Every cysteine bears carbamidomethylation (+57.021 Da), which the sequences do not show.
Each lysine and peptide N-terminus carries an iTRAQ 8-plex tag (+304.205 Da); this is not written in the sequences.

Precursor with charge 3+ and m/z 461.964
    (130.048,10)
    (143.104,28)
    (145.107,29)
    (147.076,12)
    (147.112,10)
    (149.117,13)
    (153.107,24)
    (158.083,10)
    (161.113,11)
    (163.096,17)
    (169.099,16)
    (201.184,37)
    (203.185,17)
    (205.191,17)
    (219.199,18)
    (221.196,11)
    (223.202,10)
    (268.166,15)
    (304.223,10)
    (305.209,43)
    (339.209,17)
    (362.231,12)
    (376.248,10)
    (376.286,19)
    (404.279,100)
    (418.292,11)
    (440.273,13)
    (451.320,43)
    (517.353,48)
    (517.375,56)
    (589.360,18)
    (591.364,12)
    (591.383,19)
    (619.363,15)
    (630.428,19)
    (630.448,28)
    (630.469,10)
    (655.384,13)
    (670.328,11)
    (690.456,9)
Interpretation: VLLVGM(+15.99)K
How sure: 95%
PTMs: oxidation on M6
Formula: C49[13C]14H114N14[15N]2O15S
Matched intensity: 33%
Protein: SUMO-activating enzyme subunit 1 (SAE1, A0ABI8AEC6)
Location: 39-45
Organism: Felis catus
Precursor neutral mass: 1382.870 Da
Interpreted peaks: 376.29 is a(1); 404.28 is b(1); 451.32 is y(1); 517.38 is b(2); 591.38 is y(3)-CH4SO; 630.45 is b(3); 655.38 is y(3)

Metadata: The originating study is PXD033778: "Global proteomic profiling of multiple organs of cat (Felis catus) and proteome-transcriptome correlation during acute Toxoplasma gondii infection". This sample is of Felis catus origin. Sample details: time: 7 days post-infection. The sample was digested using trypsin. What were the spectra measured on? TripleTOF 5600.